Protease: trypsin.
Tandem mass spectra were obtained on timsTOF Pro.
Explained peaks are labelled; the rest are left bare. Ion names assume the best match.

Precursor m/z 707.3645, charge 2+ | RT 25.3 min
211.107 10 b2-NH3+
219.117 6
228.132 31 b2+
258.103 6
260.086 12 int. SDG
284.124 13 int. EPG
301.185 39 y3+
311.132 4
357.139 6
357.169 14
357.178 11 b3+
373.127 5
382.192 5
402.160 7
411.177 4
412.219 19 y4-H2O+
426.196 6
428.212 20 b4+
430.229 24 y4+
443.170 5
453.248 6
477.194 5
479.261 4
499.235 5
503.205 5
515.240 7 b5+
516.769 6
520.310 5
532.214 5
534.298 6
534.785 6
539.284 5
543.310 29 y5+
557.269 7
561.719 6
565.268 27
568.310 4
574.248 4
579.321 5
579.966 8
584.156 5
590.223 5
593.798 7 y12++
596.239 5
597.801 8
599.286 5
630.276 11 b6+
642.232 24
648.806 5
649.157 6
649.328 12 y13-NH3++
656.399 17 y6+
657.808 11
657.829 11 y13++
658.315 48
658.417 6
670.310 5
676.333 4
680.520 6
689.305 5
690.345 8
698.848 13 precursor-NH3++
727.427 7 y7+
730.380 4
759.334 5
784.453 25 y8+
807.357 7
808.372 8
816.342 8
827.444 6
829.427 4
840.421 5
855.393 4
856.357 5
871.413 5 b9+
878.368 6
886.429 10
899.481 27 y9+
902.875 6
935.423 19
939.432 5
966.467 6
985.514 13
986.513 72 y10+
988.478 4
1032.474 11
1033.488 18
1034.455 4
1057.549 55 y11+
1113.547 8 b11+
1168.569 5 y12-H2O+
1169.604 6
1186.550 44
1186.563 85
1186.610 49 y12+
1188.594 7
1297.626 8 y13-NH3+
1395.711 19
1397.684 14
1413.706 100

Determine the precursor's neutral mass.
Applying (m/z − 1.00728) × 2 yields 1412.714 Da.

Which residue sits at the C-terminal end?
Lysine [K].

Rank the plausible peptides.
VQEASDGALLEPGK
Posterior probability: 99%
Probably mixed in: VQGPPGATVADMDR [z=2] - b5+ 479.261, y9+ 935.423, y10+ 1032.474, y12+ 1186.550